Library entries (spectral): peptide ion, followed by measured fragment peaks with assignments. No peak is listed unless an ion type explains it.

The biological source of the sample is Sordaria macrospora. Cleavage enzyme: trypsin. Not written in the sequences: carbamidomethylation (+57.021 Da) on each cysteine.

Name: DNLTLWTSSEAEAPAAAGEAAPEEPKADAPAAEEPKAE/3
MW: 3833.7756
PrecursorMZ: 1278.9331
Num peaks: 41
311.170 10 int(APAA)
343.161 11 b3
426.198 54 b4-H2O
427.185 28 b4-NH3
444.240 41 y4
497.233 8 int(PAAAGE)
539.283 33 b5-H2O
540.274 25 b5-NH3
557.294 11 b5
573.287 5 y5
726.346 16 b6-NH3
743.362 19 b6
768.355 6 y15-NH3²⁺
773.357 7 y7
827.385 11 b7-NH3
844.394 9 y8
941.457 29 y9
1012.491 52 y10
1127.517 9 y11
1129.517 7 b10-H2O
1198.545 8 y12
1244.578 9 y26²⁺
1309.111 7 y27²⁺
1309.628 13 y13-NH3
1310.114 8 b26-H2O²⁺
1335.597 18 y28-H2O²⁺
1344.607 6 y28²⁺
1406.652 5 y14-NH3
1423.699 53 y14
1631.746 5 b33²⁺
1778.849 100 y17
1849.852 17 y18
1920.878 9 y19
2106.962 8 y21
2178.012 9 y22
2417.152 78 y25
2488.187 50 y26
2688.253 33 y28
2991.323 34 y31
3092.371 69 y32
3278.449 70 y33
P(correct): 98%

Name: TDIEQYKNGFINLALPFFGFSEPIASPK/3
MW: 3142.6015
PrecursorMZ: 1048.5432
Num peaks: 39
217.079 3 b2
217.133 14 int(PF-CO)
228.134 9 int(IN)
243.133 2 int(IE)
244.165 8 y2
245.128 15 int(PF)
299.173 5 int(NLA)
319.139 2 int(NGF)
330.167 6 b3
331.199 5 y3
369.212 1 int(PIAS)
392.194 5 int(PFF)
402.234 3 y4
412.253 1 int(INLA)
449.217 4 int(PFFG)
459.208 5 b4
587.265 4 b5
596.284 4 int(PFFGF)
612.371 27 y6
655.323 1 b11²⁺
703.342 2 b12-H2O²⁺
741.404 5 y7
750.327 7 b6
828.445 13 y8
975.509 11 y9
992.469 3 b8
1032.535 30 y10
1179.597 27 y11
1196.548 8 b10
1309.650 2 b11
1326.663 4 y12
1327.666 5 y12 iso1
1405.685 2 b12-H2O
1406.661 4 b12-NH3
1406.688 2 y13-NH3
1423.699 21 b12
1423.721 100 y13
1536.783 23 b13
1607.827 2 b14
P(correct): 99%

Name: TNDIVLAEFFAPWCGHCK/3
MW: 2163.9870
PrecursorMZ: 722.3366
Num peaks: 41
185.128 6 int(LA)
185.164 5 int(IV-CO)
188.103 2 a2
198.088 2 b2-H2O
199.071 5 b2-NH3
201.087 4 int(AE)
201.122 5 int(DI-CO)
213.159 7 int(IV)
216.097 14 b2
229.119 4 int(DI)
230.077 4 int(ND)
267.150 2 int(FF-CO)
284.197 3 int(VLA)
295.143 2 int(FF)
298.096 2 int(HC)
307.142 4 y2
313.113 3 b3-H2O
314.097 7 b3-NH3
314.169 7 int(LAE)
328.186 6 int(DIV)
331.124 40 b3
343.159 2 int(NDI)
348.155 7 int(AEF)
413.239 2 int(VLAE)
416.212 5 a4
426.196 2 b4-H2O
427.184 2 b4-NH3
444.202 8 b4
461.238 2 int(LAEF)
472.695 6 y7²⁺
501.220 7 y4
543.271 3 b5
638.249 8 int(PWCGH)
661.257 11 y5
847.332 8 y6
944.384 100 y7
1015.418 36 y8
1162.497 21 y9
1309.539 3 y10
1438.577 5 y11
1439.580 6 y11 iso1
P(correct): 99%

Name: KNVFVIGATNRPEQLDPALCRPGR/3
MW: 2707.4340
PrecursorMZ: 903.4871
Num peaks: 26
226.118 2 b2-NH3
243.146 2 b2
324.202 2 b3-H2O
325.185 2 b3-NH3
329.194 2 y3
342.214 3 b3
361.188 1 int(NVF)
489.281 3 b4
560.354 1 a5
588.350 5 b5
701.436 3 b6
909.475 5 y8-NH3
926.497 100 y8
1233.645 1 y22²⁺
1282.674 3 y11
1426.784 1 b13
1508.750 1 y13
1782.964 19 b16
1879.950 2 y16
1990.979 5 y18-NH3
2008.014 18 y18
2104.076 6 y19-NH3
2121.104 20 y19
2203.141 3 y20-NH3
2350.221 4 y21-NH3
2580.345 8 y23
P(correct): 99%

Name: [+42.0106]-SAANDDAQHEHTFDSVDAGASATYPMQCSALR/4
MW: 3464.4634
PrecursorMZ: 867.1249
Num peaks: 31
272.125 2 b3
357.160 2 int(PMQ)
446.273 2 y4
606.301 5 y5
717.338 1 y6-NH3
734.363 8 y6
865.403 5 y7
945.432 2 y8-NH3
952.383 1 b9
962.454 100 y8
1081.422 2 b10
1125.516 16 y9
1161.992 2 b23-H2O²⁺
1162.484 6 b23-NH3²⁺
1218.470 3 b11
1226.563 10 y10
1581.622 6 b14
1650.645 3 b15-H2O
1668.644 3 b15
1749.704 7 b16-H2O
1767.711 3 b16
1864.734 4 b17-H2O
1882.747 28 b17
1935.778 3 b18-H2O
1953.782 13 b18
1992.784 4 b19-H2O
2010.806 31 b19
2081.834 18 b20
2150.877 12 b21-H2O
2168.883 5 b21
2222.905 3 b22-NH3
P(correct): 99%